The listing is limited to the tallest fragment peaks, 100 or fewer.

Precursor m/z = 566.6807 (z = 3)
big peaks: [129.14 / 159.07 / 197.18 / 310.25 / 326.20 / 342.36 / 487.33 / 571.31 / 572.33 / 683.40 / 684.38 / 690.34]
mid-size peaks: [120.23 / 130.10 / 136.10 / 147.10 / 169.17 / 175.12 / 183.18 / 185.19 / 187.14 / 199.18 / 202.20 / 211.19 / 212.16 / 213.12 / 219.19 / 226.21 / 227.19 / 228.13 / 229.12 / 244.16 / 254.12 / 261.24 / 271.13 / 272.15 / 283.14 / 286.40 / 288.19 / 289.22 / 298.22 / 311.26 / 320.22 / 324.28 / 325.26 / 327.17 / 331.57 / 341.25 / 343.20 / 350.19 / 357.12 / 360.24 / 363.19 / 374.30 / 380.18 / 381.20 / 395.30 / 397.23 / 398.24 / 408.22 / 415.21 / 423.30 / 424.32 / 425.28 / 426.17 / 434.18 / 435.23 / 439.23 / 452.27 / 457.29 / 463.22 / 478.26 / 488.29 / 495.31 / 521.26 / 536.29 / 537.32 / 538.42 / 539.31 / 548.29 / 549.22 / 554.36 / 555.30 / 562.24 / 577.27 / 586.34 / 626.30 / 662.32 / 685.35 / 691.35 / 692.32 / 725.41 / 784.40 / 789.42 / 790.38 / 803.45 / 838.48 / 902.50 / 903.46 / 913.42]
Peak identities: y1 +K at 147.10; y2 +N at 261.24; y3 +L at 374.30; y4 +L at 487.33; y5 +V at 586.34; y6 +P at 683.40; y6^2 at 342.36; b5 at 577.27; b6 +L at 690.34; b7 +V at 789.42; b7^2 at 395.30; b8 +L at 902.50; y1-H2O at 129.14; b2-NH3 at 211.19; b3-NH3 at 326.20; y2-NH3 or y4^2 at 244.16; y4 iso1 at 488.29; y6 iso1 at 684.38; b6 iso1 at 691.35; b7 iso1 at 790.38; b8 iso1 at 903.46
Leading candidate: VKDSM(ox)LVLLPVLLNK [confident, 99%]
Formula: C78H140N18O21S
Theoretical neutral mass: 1697.0161 Da
Error: +2.4 ppm
Organism: Mus musculus
Neutral mass: 1697.020 Da
Residues the ladder does not order: V1-M5

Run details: Sample from Mus musculus. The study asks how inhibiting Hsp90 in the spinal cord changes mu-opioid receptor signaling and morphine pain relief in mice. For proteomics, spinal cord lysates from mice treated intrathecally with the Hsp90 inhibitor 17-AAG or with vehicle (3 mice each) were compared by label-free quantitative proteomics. Recorded for this sample: material: spinal cord lysate; extract: SDS-PAGE gel slice, in-gel trypsin digest. Spectrometer: Orbitrap Fusion Lumos. The fragment scans are low resolution (about ±0.5 m/z).